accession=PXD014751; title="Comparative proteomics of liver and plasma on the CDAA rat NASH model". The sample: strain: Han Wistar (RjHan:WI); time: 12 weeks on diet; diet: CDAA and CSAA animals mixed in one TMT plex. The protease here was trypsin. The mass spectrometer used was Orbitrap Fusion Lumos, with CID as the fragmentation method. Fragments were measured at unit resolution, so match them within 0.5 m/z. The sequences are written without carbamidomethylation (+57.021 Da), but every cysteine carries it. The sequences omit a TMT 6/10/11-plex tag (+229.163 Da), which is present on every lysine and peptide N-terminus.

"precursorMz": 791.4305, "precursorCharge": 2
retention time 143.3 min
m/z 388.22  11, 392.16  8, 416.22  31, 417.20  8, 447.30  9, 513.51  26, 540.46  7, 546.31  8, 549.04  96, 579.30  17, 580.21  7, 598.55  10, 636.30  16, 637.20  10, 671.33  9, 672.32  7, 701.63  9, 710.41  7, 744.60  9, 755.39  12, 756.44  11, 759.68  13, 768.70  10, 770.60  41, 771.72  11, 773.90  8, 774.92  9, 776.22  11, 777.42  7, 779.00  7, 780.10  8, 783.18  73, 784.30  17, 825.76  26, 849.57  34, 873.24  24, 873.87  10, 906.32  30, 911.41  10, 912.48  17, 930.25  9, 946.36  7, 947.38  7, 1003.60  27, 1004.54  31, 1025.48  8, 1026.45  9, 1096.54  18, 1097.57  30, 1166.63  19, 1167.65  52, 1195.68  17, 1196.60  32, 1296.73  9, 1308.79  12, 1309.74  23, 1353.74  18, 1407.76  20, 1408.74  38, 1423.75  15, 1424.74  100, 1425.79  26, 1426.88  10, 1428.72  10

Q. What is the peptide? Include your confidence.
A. GEYGFQNAVLVR
ID confidence: 99%

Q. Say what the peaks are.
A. 671.33 y6, 1003.60 y9, 1166.63 y10, 416.22 b2, 579.30 b3, 636.30 b4, 911.41 b6, 1025.48 b7, 1096.54 b8, 1195.68 b9, 1308.79 b10, 1407.76 b11, 540.46 y5-17, 388.22 a2, 755.39 a5, 417.20 b2+i, 580.21 b3+i

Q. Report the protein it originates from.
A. Albumin (Alb, P02770), residues 423 to 434.

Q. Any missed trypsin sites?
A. There are none.

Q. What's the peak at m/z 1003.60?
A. m/z 1003.60 represents y9, namely the last 9 residues (GFQNAVLVR), charge 1+.